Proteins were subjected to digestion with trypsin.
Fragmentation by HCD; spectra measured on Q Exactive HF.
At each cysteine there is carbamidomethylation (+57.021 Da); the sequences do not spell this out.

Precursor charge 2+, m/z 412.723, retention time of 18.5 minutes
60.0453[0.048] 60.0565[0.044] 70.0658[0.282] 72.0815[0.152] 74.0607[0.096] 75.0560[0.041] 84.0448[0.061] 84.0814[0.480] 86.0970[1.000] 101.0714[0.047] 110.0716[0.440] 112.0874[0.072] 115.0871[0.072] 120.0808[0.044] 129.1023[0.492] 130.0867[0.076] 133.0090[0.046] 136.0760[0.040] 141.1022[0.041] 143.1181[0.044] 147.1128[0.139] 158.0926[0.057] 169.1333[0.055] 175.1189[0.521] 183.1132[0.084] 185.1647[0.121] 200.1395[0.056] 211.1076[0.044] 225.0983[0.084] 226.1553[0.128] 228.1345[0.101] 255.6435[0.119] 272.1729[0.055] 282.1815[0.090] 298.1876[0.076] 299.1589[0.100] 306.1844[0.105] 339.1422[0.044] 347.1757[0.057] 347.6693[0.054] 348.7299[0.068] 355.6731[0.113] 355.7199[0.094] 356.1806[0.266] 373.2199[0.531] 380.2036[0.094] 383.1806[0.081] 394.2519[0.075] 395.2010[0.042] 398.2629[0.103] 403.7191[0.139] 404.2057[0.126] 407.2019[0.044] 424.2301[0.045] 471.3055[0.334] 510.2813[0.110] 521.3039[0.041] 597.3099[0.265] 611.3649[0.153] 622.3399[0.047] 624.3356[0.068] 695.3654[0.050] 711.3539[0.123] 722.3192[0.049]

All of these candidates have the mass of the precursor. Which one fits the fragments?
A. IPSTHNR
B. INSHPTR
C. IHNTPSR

Choice B (INSHPTR).

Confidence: 98%
Peaks accounted for: 60.0453 is immonium S; 70.0658 is immonium P; 74.0607 is immonium T; 86.0970 is immonium L/I; 110.0716 is immonium H; 112.0874 is immonium R-17; 158.0926 is y1-17; 175.1189 is y1; 200.1395 is a2; 211.1076 is b2-17; 225.0983 is int SH; 228.1345 is b2; 255.6435 is y4(2+); 299.1589 is y5(2+); 339.1422 is int NSH; 347.1757 is y6-18(2+); 347.6693 is y6-17(2+); 356.1806 is y6(2+); 373.2199 is y3; 403.7191 is prec-18(2+); 404.2057 is prec-17(2+); 510.2813 is y4; 597.3099 is y5; 711.3539 is y6